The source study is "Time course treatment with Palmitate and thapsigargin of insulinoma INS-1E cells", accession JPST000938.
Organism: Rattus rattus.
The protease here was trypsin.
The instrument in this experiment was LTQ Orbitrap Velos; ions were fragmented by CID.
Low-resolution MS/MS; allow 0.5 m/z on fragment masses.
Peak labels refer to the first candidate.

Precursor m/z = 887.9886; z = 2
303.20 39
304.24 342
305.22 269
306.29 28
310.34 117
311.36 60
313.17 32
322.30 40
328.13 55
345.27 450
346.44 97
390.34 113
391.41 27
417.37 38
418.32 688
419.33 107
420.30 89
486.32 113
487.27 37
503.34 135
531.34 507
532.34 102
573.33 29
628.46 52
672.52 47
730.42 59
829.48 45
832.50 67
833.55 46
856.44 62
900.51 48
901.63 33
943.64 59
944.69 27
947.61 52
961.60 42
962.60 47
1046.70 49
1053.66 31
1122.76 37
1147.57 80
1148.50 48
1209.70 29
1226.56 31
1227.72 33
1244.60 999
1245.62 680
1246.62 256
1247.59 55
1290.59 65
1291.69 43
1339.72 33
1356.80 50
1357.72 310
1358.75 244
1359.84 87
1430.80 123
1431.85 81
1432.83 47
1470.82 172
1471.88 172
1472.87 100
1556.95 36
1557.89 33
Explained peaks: 345.27 -> y3+, 573.33 -> y5+, 672.52 -> y6+, 832.50 -> y7+, 961.60 -> y8+, 1147.57 -> y10+, 1244.60 -> y11+, 1357.72 -> y12+, 418.32 -> b1+, 531.34 -> b2+, 628.46 -> b3+, 943.64 -> b6+, 1430.80 -> b10+, 1226.56 -> y11-H2O+, 1339.72 -> y12-H2O+, 390.34 -> a1+, 503.34 -> a2+, 419.33 -> b1+ M+1, 532.34 -> b2+ M+1, 833.55 -> y7+ M+1, 944.69 -> b6+ M+1, 1148.50 -> y10+ M+1, 1245.62 -> y11+ M+1, 1358.75 -> y12+ M+1, 1431.85 -> b10+ M+1
Peptide call: (itraq8)-LLPGEEC(cam)VLDGLR
Certainty: 0.99
Modifications: an iTRAQ 8-plex tag on the N-terminus and carbamidomethylation on C7
Monoisotopic mass: 1773.9602 Da
Share of listed intensity explained: 63%
Bond coverage: 8 of 12
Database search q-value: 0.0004
Precursor neutral mass: 1773.963 Da
Residues whose order the peaks leave open: G4-E5, L9-D10, G11-R13